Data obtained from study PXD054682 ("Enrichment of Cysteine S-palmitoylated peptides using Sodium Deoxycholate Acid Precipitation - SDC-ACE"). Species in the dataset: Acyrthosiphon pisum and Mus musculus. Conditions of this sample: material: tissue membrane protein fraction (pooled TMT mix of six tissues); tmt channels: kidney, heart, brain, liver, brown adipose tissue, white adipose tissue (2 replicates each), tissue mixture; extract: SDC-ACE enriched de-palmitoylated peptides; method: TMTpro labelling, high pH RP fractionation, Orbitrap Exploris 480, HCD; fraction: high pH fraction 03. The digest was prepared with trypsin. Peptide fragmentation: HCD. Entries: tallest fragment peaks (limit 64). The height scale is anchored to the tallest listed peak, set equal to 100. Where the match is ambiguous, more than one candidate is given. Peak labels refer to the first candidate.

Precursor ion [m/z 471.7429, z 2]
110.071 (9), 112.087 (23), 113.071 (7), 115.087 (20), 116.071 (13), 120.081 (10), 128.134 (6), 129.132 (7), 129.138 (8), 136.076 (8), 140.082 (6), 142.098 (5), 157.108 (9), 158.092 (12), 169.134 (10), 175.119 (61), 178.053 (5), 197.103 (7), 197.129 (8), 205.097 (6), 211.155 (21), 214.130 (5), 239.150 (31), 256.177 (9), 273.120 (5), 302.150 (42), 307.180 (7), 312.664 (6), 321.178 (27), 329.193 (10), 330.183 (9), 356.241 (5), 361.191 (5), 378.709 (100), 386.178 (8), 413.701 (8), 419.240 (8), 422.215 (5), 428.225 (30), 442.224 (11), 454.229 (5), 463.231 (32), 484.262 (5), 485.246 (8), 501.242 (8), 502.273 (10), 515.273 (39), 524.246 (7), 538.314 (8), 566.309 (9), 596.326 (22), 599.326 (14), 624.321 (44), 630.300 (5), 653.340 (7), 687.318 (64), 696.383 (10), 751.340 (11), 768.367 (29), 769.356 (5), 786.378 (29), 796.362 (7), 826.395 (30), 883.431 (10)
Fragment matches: y1 175.119, y4 524.246, y6 786.378, b2 256.177, b3 419.240, b4 566.309, b5 653.340, b6 768.367, y1-H2O 157.108, y1-NH3 158.092, y2-NH3 273.120, y6-NH3 769.356, b2-NH3 239.150, b6-NH3 751.340, a4 538.314, precursor-NH3++ 463.231, immonium R-NH3 112.087, immonium F 120.081, immonium Y 136.076
Proposed sequence: RVYFSDR (0.99)
Chemical formula: C42H63N13O12
Explained intensity: 31%
Bond coverage: 6 of 6
Precursor neutral mass: 941.471 Da